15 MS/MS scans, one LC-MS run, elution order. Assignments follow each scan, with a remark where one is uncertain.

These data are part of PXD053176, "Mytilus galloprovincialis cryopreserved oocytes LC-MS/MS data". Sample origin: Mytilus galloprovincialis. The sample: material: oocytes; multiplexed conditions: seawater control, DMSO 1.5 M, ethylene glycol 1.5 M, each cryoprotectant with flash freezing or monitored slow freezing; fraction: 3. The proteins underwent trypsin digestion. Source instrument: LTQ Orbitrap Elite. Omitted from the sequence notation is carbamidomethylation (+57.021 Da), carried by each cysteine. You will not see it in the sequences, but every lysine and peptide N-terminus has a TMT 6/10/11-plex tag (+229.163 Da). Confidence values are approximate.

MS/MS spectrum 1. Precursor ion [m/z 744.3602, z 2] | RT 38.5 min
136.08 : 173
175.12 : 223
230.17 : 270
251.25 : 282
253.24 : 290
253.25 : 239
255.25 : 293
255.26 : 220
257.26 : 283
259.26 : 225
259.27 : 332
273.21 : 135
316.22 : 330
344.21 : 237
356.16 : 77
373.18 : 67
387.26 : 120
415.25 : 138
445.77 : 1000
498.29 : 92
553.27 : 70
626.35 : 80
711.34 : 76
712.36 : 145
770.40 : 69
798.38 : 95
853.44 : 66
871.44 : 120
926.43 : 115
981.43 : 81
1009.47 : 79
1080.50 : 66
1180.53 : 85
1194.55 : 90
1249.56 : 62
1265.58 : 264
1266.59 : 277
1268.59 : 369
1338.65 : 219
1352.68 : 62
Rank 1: NAM(+15.99)QSGTYSQR, confident
Elemental formula: C57[13C]4H99N18[15N]O22S
Monoisotopic mass: 1486.7037 Da
Intensity explained: 34%
Residues whose order the peaks leave open: G6-T7, Y8-Q10
Peak annotations: 136.08 = Imm-Y | 175.12 = y1 | 230.17 = tag ion | 316.22 = a1 | 344.21 = b1 | 373.18 = y3-NH3 | 387.26 = a2 | 415.25 = b2 | 498.29 = b3-CH4SO | 553.27 = y4 | 626.35 = b4-CH4SO | 711.34 = y6 | 712.36 = precursor-CH4SO++ | 770.40 = b6-CH4SO | 798.38 = y7 | 871.44 = b7-CH4SO | 926.43 = y8 | 1009.47 = y9-CH4SO | 1080.50 = b8-H2O

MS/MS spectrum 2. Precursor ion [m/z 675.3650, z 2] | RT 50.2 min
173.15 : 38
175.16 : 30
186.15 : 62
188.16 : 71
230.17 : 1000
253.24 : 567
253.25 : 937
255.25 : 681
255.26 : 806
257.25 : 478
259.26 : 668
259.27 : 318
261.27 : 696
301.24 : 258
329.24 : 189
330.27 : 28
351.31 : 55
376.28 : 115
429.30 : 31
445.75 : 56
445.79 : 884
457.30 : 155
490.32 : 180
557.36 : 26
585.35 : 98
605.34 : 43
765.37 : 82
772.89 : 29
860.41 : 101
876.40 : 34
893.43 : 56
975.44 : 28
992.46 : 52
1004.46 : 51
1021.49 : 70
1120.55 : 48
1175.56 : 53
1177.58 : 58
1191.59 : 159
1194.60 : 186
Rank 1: VQQCDNK, confident
Elemental formula: C50[13C]8H98N14[15N]2O18S
Monoisotopic mass: 1348.7175 Da
Intensity explained: 26%
Residues whose order the peaks leave open: none
Peak annotations: 230.17 = tag ion | 301.24 = a1 | 329.24 = b1 | 376.28 = y1 | 429.30 = a2 | 457.30 = b2 | 490.32 = y2 | 557.36 = a3 | 585.35 = b3 | 605.34 = y3 | 765.37 = y4 | 860.41 = b5 | 876.40 = y5-NH3 | 893.43 = y5 | 1004.46 = y6-NH3 | 1021.49 = y6

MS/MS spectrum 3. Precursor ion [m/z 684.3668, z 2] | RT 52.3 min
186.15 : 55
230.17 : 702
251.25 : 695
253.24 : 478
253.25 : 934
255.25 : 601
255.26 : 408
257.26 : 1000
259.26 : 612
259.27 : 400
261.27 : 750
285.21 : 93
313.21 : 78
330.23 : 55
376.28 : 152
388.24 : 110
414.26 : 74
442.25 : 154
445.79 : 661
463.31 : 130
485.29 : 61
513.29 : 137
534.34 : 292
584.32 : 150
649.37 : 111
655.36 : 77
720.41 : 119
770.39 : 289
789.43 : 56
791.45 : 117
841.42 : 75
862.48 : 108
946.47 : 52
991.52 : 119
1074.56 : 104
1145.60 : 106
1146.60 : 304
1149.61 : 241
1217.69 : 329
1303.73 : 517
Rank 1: M(+15.99)EAAADASK, fairly confident
Elemental formula: C51[13C]8H100N12[15N]2O20S
Monoisotopic mass: 1366.7168 Da
Intensity explained: 24%
Residues whose order the peaks leave open: none
Peak annotations: 230.17 = tag ion | 376.28 = y1 | 442.25 = b2-CH4SO | 463.31 = y2 | 513.29 = b3-CH4SO | 534.34 = y3 | 584.32 = b4-CH4SO | 649.37 = y4 | 655.36 = b5-CH4SO | 720.41 = y5 | 770.39 = b6-CH4SO | 791.45 = y6 | 841.42 = b7-CH4SO | 862.48 = y7 | 991.52 = y8

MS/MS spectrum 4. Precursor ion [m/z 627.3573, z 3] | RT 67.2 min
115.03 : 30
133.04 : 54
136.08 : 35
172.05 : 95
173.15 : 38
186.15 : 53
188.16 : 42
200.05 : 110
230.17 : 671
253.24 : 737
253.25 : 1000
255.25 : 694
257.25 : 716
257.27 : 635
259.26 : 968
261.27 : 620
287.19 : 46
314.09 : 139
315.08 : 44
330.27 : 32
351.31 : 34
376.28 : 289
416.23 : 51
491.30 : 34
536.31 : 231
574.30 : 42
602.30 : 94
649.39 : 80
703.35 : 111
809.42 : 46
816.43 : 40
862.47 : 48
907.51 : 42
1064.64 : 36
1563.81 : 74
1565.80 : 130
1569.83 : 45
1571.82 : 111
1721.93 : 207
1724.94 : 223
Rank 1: GEGETISEKDK, fairly confident
Elemental formula: C72[13C]12H141N16[15N]3O28
Monoisotopic mass: 1879.0507 Da
Intensity explained: 16%
Residues whose order the peaks leave open: G3-E4, S7-K9
Peak annotations: 230.17 = tag ion | 287.19 = b1 | 376.28 = y1 | 416.23 = b2 | 491.30 = y2 | 574.30 = a4 | 602.30 = b4 | 703.35 = b5 | 816.43 = b6 | 1064.64 = y5

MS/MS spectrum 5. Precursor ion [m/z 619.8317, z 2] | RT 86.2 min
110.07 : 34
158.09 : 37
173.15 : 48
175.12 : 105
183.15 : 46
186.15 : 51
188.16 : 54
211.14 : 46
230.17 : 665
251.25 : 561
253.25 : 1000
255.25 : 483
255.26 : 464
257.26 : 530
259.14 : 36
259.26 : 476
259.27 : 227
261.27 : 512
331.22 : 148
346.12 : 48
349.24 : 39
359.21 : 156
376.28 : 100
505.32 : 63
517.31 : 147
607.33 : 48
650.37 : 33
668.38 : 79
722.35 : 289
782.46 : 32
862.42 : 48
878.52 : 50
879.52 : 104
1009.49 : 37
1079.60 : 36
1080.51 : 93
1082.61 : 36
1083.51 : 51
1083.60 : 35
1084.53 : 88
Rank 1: FTEDIQTR, fairly confident
Elemental formula: C51[13C]4H88N13[15N]O18
Monoisotopic mass: 1237.6506 Da
Intensity explained: 20%
Residues whose order the peaks leave open: T2-E3, I5-T7
Peak annotations: 158.09 = y1-NH3 | 175.12 = y1 | 230.17 = tag ion | 259.14 = y2-NH3 | 349.24 = a1 | 517.31 = y4 | 607.33 = b3 | 722.35 = b4 | 862.42 = y7

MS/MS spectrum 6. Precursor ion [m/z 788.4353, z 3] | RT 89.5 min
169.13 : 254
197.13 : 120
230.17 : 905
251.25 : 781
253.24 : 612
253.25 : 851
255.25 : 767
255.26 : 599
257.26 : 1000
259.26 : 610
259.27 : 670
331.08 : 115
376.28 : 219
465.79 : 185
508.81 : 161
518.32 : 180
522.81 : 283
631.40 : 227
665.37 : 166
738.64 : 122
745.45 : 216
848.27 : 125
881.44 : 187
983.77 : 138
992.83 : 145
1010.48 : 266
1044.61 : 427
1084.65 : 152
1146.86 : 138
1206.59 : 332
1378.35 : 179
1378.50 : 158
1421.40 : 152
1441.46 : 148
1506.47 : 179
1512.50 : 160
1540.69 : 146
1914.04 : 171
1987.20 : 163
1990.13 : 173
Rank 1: DKVENIPVESESSDK, confident
Elemental formula: C93[13C]12H174N21[15N]3O36
Monoisotopic mass: 2362.2836 Da
Intensity explained: 24%
Residues whose order the peaks leave open: D1-E4, P7-V8, S10-E11, S12-D14
Peak annotations: 230.17 = tag ion | 376.28 = y1 | 465.79 = b4++ | 522.81 = b5++ | 665.37 = y4 | 881.44 = y6 | 1010.48 = y7 | 1044.61 = b5 | 1206.59 = y9

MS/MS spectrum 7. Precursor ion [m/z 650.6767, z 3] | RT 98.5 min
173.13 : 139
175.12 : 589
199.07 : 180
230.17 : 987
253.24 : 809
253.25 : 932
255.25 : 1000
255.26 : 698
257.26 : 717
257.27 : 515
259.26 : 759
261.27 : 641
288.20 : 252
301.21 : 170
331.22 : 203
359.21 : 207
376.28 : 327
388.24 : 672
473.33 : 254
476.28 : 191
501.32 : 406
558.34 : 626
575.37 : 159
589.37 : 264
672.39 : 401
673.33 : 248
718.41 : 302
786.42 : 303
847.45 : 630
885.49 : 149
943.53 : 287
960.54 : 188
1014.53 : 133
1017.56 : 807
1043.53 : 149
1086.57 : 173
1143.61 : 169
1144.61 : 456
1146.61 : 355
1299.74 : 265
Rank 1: ASIGNM(+15.99)NGIEEITTVR, confident
Elemental formula: C78[13C]4H141N22[15N]O29S
Monoisotopic mass: 1949.0091 Da
Intensity explained: 39%
Residues whose order the peaks leave open: M6-N7, T13-V15
Peak annotations: 175.12 = y1 | 230.17 = tag ion | 301.21 = b1 | 388.24 = b2 | 473.33 = a3 | 476.28 = y4 | 501.32 = b3 | 558.34 = b4 | 589.37 = y5 | 672.39 = b5 | 718.41 = y6 | 847.45 = y7 | 960.54 = y8 | 1017.56 = y9
Probable second peptide in the scan: EAGEGLVELR [z=2] - 288.20 = y2 | 673.33 = b5 | 786.42 = b6 | 885.49 = b7 | 1014.53 = b8

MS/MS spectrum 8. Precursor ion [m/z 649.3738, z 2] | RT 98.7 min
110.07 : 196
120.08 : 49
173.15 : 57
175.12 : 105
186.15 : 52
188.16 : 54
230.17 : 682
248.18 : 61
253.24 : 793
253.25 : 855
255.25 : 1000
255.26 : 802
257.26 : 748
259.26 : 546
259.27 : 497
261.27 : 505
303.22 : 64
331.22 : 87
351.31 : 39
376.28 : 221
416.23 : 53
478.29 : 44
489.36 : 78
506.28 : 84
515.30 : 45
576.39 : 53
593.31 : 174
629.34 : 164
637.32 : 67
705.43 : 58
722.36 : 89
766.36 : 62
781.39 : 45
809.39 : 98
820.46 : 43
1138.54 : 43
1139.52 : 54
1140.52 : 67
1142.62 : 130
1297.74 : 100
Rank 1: TFDESLK, fairly confident
Elemental formula: C53[13C]8H98N10[15N]2O18
Monoisotopic mass: 1296.7331 Da
Intensity explained: 21%
Residues whose order the peaks leave open: none
Peak annotations: 120.08 = Imm-F | 230.17 = tag ion | 303.22 = a1 | 331.22 = b1 | 376.28 = y1 | 478.29 = b2 | 489.36 = y2 | 576.39 = y3 | 593.31 = b3 | 705.43 = y4 | 722.36 = b4 | 781.39 = a5 | 809.39 = b5 | 820.46 = y5 | 1297.74 = precursor

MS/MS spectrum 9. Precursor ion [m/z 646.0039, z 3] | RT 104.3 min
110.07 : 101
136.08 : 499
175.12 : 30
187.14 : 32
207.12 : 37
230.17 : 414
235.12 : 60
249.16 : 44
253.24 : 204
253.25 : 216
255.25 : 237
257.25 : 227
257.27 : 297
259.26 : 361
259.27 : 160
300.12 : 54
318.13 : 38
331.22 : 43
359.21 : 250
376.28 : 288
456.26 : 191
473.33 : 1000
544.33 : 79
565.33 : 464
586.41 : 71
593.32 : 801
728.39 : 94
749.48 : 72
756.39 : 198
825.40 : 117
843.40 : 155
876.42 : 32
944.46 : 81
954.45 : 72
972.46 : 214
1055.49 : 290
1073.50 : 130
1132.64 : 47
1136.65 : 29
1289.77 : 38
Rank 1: ISNIQSTSPEEFQAR, tentative
Peak annotations: 175.12 = y1 | 230.17 = tag ion | 544.33 = b3 | 876.42 = y7
Probable second peptide in the scan: EPHYSETIYIPK [z=3] - 376.28 = y1 | 456.26 = b2 | 473.33 = y2 | 586.41 = y3 | 593.32 = b3 | 749.48 = y4 | 756.39 = b4 | 972.46 = b6

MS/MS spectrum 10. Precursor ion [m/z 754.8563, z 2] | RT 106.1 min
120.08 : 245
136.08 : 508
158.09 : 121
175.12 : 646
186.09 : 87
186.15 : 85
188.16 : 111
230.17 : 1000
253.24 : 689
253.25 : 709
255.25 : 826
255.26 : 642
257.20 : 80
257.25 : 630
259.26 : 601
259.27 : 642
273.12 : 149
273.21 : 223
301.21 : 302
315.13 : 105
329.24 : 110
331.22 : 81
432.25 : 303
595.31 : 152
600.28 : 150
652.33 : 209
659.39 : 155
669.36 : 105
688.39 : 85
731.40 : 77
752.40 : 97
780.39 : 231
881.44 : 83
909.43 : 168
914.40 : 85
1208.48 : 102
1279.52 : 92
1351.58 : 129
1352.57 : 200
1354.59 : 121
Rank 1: AMYGQEYFDR, confident
Elemental formula: C65[13C]4H98N15[15N]O20S
Monoisotopic mass: 1507.6969 Da
Intensity explained: 43%
Residues whose order the peaks leave open: Y7-D9
Peak annotations: 120.08 = Imm-F | 136.08 = Imm-Y | 158.09 = y1-NH3 | 175.12 = y1 | 230.17 = tag ion | 273.12 = y2-NH3 | 273.21 = a1 | 301.21 = b1 | 315.13 = internal-GQE | 432.25 = b2 | 595.31 = b3 | 600.28 = y4 | 652.33 = b4 | 752.40 = a5 | 780.39 = b5 | 881.44 = a6 | 909.43 = b6 | 914.40 = y7

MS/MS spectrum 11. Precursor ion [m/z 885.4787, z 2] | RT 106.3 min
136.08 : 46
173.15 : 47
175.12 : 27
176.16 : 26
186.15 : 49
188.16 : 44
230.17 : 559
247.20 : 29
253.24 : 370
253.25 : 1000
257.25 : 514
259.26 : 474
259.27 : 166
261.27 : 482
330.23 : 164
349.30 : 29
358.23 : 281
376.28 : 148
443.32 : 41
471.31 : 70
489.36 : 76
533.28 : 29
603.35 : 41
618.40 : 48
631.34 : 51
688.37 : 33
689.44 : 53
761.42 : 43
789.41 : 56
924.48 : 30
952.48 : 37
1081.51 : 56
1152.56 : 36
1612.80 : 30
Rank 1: QLCGTYEAELK, confident
Elemental formula: C72[13C]8H130N16[15N]2O24S
Monoisotopic mass: 1768.9435 Da
Intensity explained: 36%
Residues whose order the peaks leave open: none
Peak annotations: 136.08 = Imm-Y | 230.17 = tag ion | 330.23 = a1 | 358.23 = b1 | 376.28 = y1 | 443.32 = a2 | 471.31 = b2 | 489.36 = y2 | 603.35 = a3 | 618.40 = y3 | 631.34 = b3 | 688.37 = b4 | 689.44 = y4 | 761.42 = a5 | 789.41 = b5 | 924.48 = a6 | 952.48 = b6 | 1081.51 = b7 | 1152.56 = b8

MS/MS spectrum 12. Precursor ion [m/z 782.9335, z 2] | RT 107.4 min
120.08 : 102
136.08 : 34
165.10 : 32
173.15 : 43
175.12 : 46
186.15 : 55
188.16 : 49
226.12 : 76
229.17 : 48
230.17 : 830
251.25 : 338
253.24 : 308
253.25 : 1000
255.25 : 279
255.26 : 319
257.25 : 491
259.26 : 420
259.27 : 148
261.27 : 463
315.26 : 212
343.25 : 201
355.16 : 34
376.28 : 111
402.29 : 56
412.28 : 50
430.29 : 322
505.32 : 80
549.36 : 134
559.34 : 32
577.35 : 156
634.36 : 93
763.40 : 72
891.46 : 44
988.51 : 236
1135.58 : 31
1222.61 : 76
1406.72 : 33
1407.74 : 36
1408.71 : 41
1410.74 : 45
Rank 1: ISFPQEEEK, confident
Elemental formula: C65[13C]8H115N13[15N]2O22
Monoisotopic mass: 1563.8550 Da
Intensity explained: 40%
Residues whose order the peaks leave open: none
Peak annotations: 120.08 = Imm-F | 230.17 = tag ion | 315.26 = a1 | 343.25 = b1 | 355.16 = internal-PQE | 376.28 = y1 | 402.29 = a2 | 412.28 = b2-H2O | 430.29 = b2 | 505.32 = y2 | 549.36 = a3 | 559.34 = b3-H2O | 577.35 = b3 | 634.36 = y3 | 763.40 = y4 | 891.46 = y5 | 988.51 = y6 | 1135.58 = y7 | 1222.61 = y8

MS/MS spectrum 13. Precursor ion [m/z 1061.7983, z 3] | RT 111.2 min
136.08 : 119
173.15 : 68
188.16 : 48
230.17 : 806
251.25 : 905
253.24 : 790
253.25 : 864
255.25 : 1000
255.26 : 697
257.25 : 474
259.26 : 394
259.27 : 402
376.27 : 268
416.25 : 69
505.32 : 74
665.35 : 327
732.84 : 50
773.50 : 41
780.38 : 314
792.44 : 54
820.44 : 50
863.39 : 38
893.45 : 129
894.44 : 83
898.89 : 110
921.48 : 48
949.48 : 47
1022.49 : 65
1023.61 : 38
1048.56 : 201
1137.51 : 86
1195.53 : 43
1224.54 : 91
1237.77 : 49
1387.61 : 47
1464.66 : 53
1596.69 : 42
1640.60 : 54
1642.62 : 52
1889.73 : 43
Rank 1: WKCDGEDDCGDYSDEIDCEK, confident
Elemental formula: C123[13C]12H202N29[15N]3O50S3
Monoisotopic mass: 3182.3723 Da
Intensity explained: 31%
Residues whose order the peaks leave open: C3-D4, G5-D8, C9-D11
Peak annotations: 136.08 = Imm-Y | 230.17 = tag ion | 376.27 = y1 | 416.25 = b1 | 505.32 = y2 | 665.35 = y3 | 732.84 = b8++ | 773.50 = b2 | 780.38 = y4 | 893.45 = y5 | 898.89 = b11++ | 1022.49 = y6 | 1048.56 = b4 | 1137.51 = y7 | 1224.54 = y8 | 1387.61 = y9 | 1464.66 = b8

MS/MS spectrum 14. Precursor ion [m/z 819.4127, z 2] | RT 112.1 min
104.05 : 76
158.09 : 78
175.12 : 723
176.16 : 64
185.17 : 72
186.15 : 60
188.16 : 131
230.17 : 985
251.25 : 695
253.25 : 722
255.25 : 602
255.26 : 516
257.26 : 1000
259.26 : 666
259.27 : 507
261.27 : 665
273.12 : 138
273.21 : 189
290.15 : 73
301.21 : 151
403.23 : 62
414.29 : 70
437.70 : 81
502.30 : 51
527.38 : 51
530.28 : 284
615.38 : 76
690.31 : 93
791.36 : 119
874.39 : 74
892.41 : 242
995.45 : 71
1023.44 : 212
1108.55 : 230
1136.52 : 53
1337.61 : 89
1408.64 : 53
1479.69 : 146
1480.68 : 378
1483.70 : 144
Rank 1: AGGDCTTMLVLDR, confident
Elemental formula: C64[13C]4H117N18[15N]O23S2
Monoisotopic mass: 1636.8116 Da
Intensity explained: 38%
Residues whose order the peaks leave open: G2-D4
Peak annotations: 104.05 = Imm-M | 158.09 = y1-NH3 | 175.12 = y1 | 230.17 = tag ion | 273.12 = y2-NH3 | 273.21 = a1 | 290.15 = y2 | 301.21 = b1 | 403.23 = y3 | 502.30 = y4 | 530.28 = b4 | 615.38 = y5 | 690.31 = b5 | 791.36 = b6 | 874.39 = b7-H2O | 892.41 = b7 | 995.45 = a8 | 1023.44 = b8 | 1108.55 = y9 | 1136.52 = b9 | 1337.61 = y12

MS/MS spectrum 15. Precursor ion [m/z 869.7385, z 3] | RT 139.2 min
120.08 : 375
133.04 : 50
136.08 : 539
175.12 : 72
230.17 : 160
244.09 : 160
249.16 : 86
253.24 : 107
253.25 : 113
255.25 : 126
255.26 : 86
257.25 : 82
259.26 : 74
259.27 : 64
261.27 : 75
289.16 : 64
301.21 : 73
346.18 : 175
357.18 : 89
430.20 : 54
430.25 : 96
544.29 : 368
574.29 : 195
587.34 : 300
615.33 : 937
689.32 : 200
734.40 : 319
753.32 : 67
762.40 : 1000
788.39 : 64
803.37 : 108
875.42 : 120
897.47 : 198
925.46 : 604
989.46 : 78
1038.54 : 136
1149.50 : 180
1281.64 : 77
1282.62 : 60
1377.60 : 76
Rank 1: AENAFYLQDICNSVDTTM(+15.99)NR, confident
Elemental formula: C106[13C]4H172N29[15N]O39S2
Monoisotopic mass: 2606.1944 Da
Intensity explained: 85%
Residues whose order the peaks leave open: Q8-D9, I10-V14, D15-M18
Peak annotations: 120.08 = Imm-F | 133.04 = Imm-C(cam) | 136.08 = Imm-Y | 175.12 = y1 | 230.17 = tag ion | 244.09 = internal-EN | 289.16 = y2 | 301.21 = b1 | 357.18 = internal-LQD | 430.25 = b2 | 544.29 = b3 | 574.29 = y5-CH4SO | 587.34 = a4 | 615.33 = b4 | 689.32 = y6-CH4SO | 734.40 = a5 | 753.32 = y6 | 762.40 = b5 | 788.39 = y7-CH4SO | 875.42 = y8-CH4SO | 897.47 = a6 | 925.46 = b6 | 989.46 = y9-CH4SO | 1038.54 = b7 | 1149.50 = y10-CH4SO | 1281.64 = b9 | 1377.60 = y12-CH4SO